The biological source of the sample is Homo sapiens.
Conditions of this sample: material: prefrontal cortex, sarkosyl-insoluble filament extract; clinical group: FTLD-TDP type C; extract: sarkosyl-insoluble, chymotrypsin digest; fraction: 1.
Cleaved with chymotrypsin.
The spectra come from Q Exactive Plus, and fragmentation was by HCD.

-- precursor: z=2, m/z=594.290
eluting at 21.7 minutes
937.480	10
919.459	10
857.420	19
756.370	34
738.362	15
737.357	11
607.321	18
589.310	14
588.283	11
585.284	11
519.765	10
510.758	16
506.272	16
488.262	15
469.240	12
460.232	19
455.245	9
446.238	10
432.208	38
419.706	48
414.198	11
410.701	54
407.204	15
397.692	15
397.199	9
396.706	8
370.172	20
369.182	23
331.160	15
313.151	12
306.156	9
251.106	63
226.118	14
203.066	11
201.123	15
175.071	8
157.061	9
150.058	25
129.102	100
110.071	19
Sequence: SDKTPAHTVTM (very high)
Mods: none
Molecular formula: C49H82N14O18S
Monoisotopic mass: 1186.5652 Da
Bond coverage: 8 of 10
Protein's organism: Homo sapiens
Measured neutral mass: 1186.565 Da
Termini: one end was not made by the enzyme
Interpreted peaks: 251.106 is y2; 410.701 is b8-H2O 2+; 419.706 is b8 2+; 432.208 is b4; 756.370 is y7; 150.058 is y1; 369.182 is b7 2+; 857.420 is y8; 110.071 is H immonium; 460.232 is b9-H2O 2+; 607.321 is PAHTVT internal; 506.272 is PAHTV internal; 510.758 is b10-H2O 2+; 738.362 is y7-H2O; 331.160 is b3; 201.123 is TV internal; 407.204 is TPAH internal; 469.240 is b9 2+; 313.151 is b3-H2O; 414.198 is b4-H2O; 737.357 is b7; 588.283 is y5; 203.066 is b2; 585.284 is p-H2O 2+; 519.765 is b10 2+; 937.480 is b9; 919.459 is b9-H2O; 306.156 is PAH internal; 175.071 is a2